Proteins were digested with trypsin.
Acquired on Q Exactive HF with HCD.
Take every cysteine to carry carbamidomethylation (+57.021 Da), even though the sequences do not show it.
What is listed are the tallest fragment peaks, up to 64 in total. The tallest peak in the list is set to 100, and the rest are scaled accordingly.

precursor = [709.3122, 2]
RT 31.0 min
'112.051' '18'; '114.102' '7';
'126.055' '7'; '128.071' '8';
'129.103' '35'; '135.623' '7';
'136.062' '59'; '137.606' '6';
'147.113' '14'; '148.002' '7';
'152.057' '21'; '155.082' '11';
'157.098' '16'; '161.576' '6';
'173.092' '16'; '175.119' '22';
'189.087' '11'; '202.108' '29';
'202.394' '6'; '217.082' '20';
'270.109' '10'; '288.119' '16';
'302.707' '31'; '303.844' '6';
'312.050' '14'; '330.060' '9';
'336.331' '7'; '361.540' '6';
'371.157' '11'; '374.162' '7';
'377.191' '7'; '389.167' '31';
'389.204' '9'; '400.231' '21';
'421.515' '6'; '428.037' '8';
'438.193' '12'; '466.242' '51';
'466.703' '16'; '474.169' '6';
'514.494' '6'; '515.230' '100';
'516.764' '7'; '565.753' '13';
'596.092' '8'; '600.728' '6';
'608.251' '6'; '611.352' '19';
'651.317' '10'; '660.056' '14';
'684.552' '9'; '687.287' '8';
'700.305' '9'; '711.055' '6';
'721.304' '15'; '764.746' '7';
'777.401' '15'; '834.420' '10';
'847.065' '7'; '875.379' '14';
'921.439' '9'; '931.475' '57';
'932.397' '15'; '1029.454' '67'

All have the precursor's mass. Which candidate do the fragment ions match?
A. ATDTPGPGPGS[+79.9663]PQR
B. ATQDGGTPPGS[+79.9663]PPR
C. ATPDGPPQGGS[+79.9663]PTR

ATDTPGPGPGS[+79.9663]PQR, listed as A.

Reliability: 0.99
Fragment annotation:
* 155.082 = b2-H2O
* 173.092 = b2
* 175.119 = y1
* 189.087 = internal TD-CO
* 217.082 = internal TD
* 270.109 = b3-H2O
* 288.119 = b3
* 371.157 = b4-H2O
* 389.167 = b4
* 389.204 = y8-H3PO4²⁺
* 400.231 = y3
* 438.193 = y8²⁺
* 466.242 = y10-H3PO4²⁺
* 466.703 = y9²⁺
* 515.230 = y10²⁺
* 516.764 = y11-H3PO4²⁺
* 565.753 = y11²⁺
* 700.305 = precursor-H2O²⁺
* 721.304 = y6
* 777.401 = y8-H3PO4
* 834.420 = y9-H3PO4
* 875.379 = y8
* 931.475 = y10-H3PO4
* 932.397 = y9
* 1029.454 = y10